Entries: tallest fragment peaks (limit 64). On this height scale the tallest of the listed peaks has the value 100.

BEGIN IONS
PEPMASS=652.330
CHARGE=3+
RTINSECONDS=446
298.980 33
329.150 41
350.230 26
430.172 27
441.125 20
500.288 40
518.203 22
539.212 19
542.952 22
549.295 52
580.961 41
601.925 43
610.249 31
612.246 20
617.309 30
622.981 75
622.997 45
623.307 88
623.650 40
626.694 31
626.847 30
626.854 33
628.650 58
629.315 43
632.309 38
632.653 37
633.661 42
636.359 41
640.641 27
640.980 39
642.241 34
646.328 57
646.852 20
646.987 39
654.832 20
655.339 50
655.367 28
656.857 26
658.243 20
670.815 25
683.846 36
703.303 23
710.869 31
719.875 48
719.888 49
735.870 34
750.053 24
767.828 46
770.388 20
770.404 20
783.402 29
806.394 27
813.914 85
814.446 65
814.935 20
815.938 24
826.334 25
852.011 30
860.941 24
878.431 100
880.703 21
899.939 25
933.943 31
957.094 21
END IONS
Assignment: AQESTEGPGTGQDRPRLR
Chance of being right: 90%
Not ruled out: none close
Mods: none
Formula: C78H131N29O30
Share of listed intensity explained: 26%
Protein: Sterol 26-hydroxylase, mitochondrial (Cyp27a1, Q9DBG1)
Residues: 40-57
Protein's organism: Mus musculus
Order taken from the database: P8-R18
Fragment matches:
878.431 → y16 2+
813.914 → y15 2+
628.650 → y17 3+
646.328 → prec-H2O 3+
719.875 → y13 2+
329.150 → b3
710.869 → y13-H2O 2+
933.943 → y17-NH3 2+
626.847 → y11 2+
655.367 → y12 2+
703.303 → b7
542.952 → y15 3+
770.404 → y14 2+
646.852 → y12-NH3 2+

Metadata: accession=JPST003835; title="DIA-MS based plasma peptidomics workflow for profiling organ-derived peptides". Biological source: Mus musculus. The study builds a DIA-MS peptidomics workflow for mouse plasma, using organ-derived peptides to make empirical spectral libraries. Peptide extracts from plasma and eleven organs were acquired by DDA and DIA, used to build libraries, and then applied to plasma DIA data. Recorded for this sample: material: liver; extract: endogenous peptide extract. A protease was not used on the sample before the peptides were measured. Instrument used: timsTOF HT.